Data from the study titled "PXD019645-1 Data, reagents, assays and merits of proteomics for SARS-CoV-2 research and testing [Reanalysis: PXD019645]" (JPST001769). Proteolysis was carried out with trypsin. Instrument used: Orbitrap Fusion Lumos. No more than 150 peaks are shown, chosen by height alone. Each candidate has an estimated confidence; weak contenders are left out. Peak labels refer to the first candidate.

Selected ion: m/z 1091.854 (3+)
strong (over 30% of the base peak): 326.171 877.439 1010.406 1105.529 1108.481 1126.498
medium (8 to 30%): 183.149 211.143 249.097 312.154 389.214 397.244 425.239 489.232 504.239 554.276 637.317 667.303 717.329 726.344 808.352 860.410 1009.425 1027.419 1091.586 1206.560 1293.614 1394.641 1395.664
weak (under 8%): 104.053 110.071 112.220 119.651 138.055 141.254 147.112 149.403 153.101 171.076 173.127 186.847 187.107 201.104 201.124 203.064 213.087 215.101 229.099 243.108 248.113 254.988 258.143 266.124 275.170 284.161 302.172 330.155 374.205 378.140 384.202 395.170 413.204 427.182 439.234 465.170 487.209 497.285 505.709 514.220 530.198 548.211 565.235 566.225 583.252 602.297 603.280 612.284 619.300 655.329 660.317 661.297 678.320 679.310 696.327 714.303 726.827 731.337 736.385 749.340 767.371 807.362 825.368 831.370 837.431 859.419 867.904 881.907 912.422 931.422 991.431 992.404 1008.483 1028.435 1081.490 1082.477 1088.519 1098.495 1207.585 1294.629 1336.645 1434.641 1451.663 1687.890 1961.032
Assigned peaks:
- 147.112: y1 +K
- 275.170: y2 +Q
- 389.214: y3 +N
- 504.239: y4 +D
- 667.303: y5 +Y
- 877.439: y7 +PL
- 1008.483: y8 +M
- 1105.529: y9 +P
- 1206.560: y10 +T
- 1293.614: y11 +S
- 1394.641: y12 +T
- 266.124: b2 +QH
- 395.170: b3 +E
- 583.252: b5 +ST
- 696.327: b6 +I
- 825.368: b7 +E
- 1027.419: b9 +SD
- 514.220: b9(2+)
- 1126.498: b10 +V
- 612.284: b11(2+) +P
- 1336.645: b12 +I
- 1451.663: b13 +D
- 726.344: b13(2+)
- 258.143: y2-17
- 487.209: y4-17
- 859.419: y7-18
- 860.410: y7-17
- 1088.519: y9-17
- 248.113: b2-18
- 249.097: b2-17
- 378.140: b3-17
- 465.170: b4-17
- 565.235: b5-18
- 566.225: b5-17
- 678.320: b6-18
- 679.310: b6-17
- 807.362: b7-18
- 808.352: b7-17
- 1009.425: b9-18
- 1010.406: b9-17
- 505.709: b9-17(2+)
- 1108.481: b10-18
- 603.280: b11-18(2+)
- 660.317: b12-17(2+)
- 1434.641: b13-17
- 717.329: b13-18(2+)
- 831.370: b15-18(2+)
- 881.907: b16-18(2+)
- 173.127: internal TV-28
- 183.149: internal PI-28
- 187.107: internal DV-28
- 201.104: internal PM-28
- 201.124: internal TV
- 203.064: internal SD
- 211.143: internal PI
- 215.101: internal DV
- 229.099: internal PM
- 243.108: internal NQ
- 284.161: internal STI-18
- 302.172: internal STI
- 312.154: internal DVP
- 326.171: internal PID
- 374.205: internal PLY
- 425.239: internal DVPI
- 439.234: internal PMPL
- 489.232: internal PLYD
- 602.297: internal PMPLY
- 655.329: internal PIDVET
- 731.337: internal PLYDNQ
- 104.053: imm. M
- 110.071: imm. H
Call: QHESTIESDVPIDVETVTSTPMPLYDNQK
How sure: 0.99
Next best: nothing close
Modified residues: none | Molecular formula: C140H221N35O53S | Monoisotopic mass: 3272.5395 Da | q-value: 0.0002 | Neutral mass: 3272.540 Da